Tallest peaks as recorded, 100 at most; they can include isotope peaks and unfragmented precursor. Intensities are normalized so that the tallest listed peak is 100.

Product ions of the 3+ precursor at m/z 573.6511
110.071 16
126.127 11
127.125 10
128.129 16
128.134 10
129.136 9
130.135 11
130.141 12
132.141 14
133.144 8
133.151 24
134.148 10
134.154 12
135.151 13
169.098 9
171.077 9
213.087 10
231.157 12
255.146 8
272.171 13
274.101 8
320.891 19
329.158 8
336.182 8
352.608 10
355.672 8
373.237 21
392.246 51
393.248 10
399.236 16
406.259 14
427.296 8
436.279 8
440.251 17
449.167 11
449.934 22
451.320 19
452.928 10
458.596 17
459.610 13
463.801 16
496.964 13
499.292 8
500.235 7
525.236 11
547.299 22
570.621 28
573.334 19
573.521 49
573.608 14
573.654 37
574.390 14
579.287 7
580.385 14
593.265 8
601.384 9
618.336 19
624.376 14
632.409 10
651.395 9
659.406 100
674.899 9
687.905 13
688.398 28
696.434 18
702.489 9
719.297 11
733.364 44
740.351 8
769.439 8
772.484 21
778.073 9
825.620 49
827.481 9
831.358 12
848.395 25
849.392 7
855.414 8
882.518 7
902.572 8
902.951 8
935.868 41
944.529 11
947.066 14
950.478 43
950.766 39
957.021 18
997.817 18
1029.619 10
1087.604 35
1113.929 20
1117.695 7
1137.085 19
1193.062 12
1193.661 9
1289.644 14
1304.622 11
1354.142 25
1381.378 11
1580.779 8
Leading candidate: (+304.21)-SPLGLVDDAFQPR
Probability: 99%
Runners-up: none
Modifications: a TMTpro tag on the N-terminus; Elemental formula: C71[13C]7H124N18[15N]2O23; Error: -0.5 ppm; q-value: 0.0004; Species: Homo sapiens
Ions assigned:
272.171,y2+
547.299,y4+
618.336,y5+
733.364,y6+
848.395,y7+
392.246,b1+
659.406,b4+
772.484,b5+
255.146,y2-NH3+
831.358,y7-NH3+
573.654,parent+++
449.167,int(DDAF)
126.127,tag reporter
127.125,tag reporter
128.129,tag reporter
128.134,tag reporter
129.136,tag reporter
130.135,tag reporter
130.141,tag reporter
132.141,tag reporter
133.144,tag reporter
133.151,tag reporter
134.148,tag reporter
134.154,tag reporter
135.151,tag reporter
393.248,b1+ iso1
849.392,y7+ iso1

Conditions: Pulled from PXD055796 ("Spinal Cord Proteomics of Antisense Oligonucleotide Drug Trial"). Sample species: Homo sapiens. Recorded for this sample: run type: fraction series; material: spinal cord tissue; extract: high-pH reversed-phase peptide fraction; fraction: 86. Proteins were subjected to digestion with trypsin. Instrument: Orbitrap Astral, HCD.